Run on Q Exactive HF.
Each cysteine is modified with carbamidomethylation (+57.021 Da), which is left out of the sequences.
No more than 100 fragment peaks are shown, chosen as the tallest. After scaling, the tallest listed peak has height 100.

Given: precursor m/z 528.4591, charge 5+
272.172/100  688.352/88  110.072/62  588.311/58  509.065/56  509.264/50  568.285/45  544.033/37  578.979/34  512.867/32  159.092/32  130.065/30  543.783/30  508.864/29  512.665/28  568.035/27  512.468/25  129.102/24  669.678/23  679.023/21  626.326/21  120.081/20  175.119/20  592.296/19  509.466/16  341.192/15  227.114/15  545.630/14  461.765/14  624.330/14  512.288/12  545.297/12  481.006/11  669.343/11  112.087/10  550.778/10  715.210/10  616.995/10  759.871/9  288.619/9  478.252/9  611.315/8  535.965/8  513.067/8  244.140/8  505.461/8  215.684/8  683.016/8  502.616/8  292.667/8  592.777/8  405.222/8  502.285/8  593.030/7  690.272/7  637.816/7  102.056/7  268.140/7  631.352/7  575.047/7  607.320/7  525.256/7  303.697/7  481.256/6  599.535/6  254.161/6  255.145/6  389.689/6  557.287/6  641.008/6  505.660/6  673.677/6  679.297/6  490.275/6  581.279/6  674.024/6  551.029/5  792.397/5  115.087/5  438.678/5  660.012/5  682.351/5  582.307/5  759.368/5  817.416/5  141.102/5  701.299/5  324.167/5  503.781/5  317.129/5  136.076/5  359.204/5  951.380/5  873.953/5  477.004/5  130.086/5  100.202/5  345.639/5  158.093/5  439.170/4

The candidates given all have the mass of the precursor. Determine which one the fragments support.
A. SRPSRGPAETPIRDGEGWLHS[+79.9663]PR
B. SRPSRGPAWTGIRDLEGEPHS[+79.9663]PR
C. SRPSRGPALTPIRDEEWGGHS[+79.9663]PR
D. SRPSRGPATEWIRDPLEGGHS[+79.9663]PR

Choice C (SRPSRGPALTPIRDEEWGGHS[+79.9663]PR). The counts of b and y ions that match are 9 for A, 9 for B, 19 for C and 14 for D.

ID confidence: firm
Annotated peaks: 102.06 E immonium, 110.07 H immonium, 112.09 R-NH3 immonium, 158.09 y1-NH3, 159.09 W immonium, 175.12 y1, 227.11 b2-NH3, 244.14 b2, 254.16 y2-H2O, 255.15 y2-NH3, 268.14 y5-H3PO4++, 272.17 y2, 288.62 y4++, 292.67 b5++, 317.13 y5++, 324.17 b3-NH3, 341.19 b3, 345.64 y6++, 389.69 y7-H3PO4++, 405.22 b8++, 438.68 y7++, 439.17 y3, 461.77 b9++, 478.25 y4-H3PO4, 502.29 b14+++, 502.62 b14+++ isotope, 508.86 prec-H3PO4^5, 509.07 prec-H3PO4^5 isotope, 509.26 prec-H3PO4^5 2nd isotope, 509.47 prec-H3PO4^5 3rd isotope, 512.29 b10++, 545.30 b15+++, 545.63 b15+++ isotope, 588.31 b16+++, 592.30 y6-H3PO4, 611.32 int(PIRDE), 669.34 b18+++, 669.68 b18+++ isotope, 688.35 b19+++, 690.27 y6, 759.37 y13-H3PO4++, 759.87 y13-H3PO4++ isotope